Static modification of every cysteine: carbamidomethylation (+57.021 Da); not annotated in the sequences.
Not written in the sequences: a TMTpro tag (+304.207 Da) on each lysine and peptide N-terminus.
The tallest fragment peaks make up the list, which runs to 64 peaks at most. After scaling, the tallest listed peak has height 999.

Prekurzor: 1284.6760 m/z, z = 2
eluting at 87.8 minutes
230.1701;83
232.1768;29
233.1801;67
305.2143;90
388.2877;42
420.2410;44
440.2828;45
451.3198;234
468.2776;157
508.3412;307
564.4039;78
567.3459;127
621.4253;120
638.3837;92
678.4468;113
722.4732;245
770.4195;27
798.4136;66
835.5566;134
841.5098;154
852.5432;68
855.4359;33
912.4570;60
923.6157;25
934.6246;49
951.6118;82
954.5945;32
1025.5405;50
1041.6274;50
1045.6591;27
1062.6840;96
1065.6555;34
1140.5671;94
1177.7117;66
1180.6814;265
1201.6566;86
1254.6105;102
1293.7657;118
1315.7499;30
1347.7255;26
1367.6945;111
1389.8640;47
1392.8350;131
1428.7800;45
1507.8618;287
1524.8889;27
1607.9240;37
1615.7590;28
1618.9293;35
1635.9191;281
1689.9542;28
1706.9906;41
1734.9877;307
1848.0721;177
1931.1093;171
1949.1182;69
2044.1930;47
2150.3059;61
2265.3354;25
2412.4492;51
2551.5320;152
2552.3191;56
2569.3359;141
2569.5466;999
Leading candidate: YVACGGLDNICSIYNLK
ID confidence: confident, 99%
Other possibilities: none in contention
Modified residues: only the fixed ones
Formula: C101[13C]14H184N24[15N]4O33S2
Theoretical neutral mass: 2567.3373 Da
Precursor mass error: +0.1 ppm
Specificity: one end was not made by the enzyme
Order not fixed by the main ion series: none
Fragment assignments: y1 451.32 | b1 468.28 | y4 841.51 | b2 567.35 | y3 678.45 | b10 1367.69 | b9 1254.61 | b8 1140.57 | b3 638.38 | cleaved tag 305.21 | y7 1201.66 | y2 564.40 | b4 798.41 | b6 912.46 | b7 1025.54 | y6 1041.63 | y9 1428.78 | a1 440.28 | b5 855.44 | y5 954.59 | a4 770.42

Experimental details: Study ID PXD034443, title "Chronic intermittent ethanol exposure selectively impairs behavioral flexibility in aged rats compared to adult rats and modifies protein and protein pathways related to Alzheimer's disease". The analysed material came from Rattus norvegicus. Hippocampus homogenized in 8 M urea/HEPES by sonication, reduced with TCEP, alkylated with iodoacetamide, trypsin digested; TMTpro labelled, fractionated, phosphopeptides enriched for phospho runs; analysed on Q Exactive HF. The sample: material: hippocampus; time: aged (70 weeks old at start); tmt mix: ethanol gavage and water gavage rats; fraction: 11. The protein sample was treated with trypsin for digestion. Spectrometer: Q Exactive HF.